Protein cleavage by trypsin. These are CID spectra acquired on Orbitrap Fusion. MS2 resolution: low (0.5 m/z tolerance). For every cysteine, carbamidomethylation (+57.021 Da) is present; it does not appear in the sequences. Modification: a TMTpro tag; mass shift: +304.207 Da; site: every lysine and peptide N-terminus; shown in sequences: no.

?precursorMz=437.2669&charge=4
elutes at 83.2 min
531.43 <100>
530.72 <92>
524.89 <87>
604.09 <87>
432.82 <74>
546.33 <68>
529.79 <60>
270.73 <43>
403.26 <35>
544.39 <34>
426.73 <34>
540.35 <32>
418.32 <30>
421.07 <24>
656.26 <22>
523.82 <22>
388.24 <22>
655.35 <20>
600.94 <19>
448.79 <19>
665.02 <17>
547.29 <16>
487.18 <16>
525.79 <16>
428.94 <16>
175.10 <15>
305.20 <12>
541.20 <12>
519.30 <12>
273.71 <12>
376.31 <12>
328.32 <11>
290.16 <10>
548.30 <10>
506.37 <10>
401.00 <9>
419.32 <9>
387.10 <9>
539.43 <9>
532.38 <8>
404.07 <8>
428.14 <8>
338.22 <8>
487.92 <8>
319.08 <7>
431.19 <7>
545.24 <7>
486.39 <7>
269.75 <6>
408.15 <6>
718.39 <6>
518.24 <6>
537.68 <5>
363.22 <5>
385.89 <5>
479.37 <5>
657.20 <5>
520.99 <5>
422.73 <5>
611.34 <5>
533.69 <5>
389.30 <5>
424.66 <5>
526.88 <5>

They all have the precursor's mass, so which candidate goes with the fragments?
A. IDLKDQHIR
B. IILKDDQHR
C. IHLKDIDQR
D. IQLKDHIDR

Result: D, IQLKDHIDR. The b and y ions that match come to 7 for A, 6 for B, 6 for C and 18 for D.

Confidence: firm
Interpreted peaks:
y1 175.10
y4^2 270.73
y2 290.16
y5^2 328.32
y3 403.26
y3 13C 404.07
b1 418.32
b1 13C 419.32
parent-H2O^4 432.82
b8^3 524.89
y4 540.35
y4 13C 541.20
y6^2 544.39
b2 or b4^2 546.33
y7^2 600.94
b5^2 604.09
y5 655.35
y8^2 665.02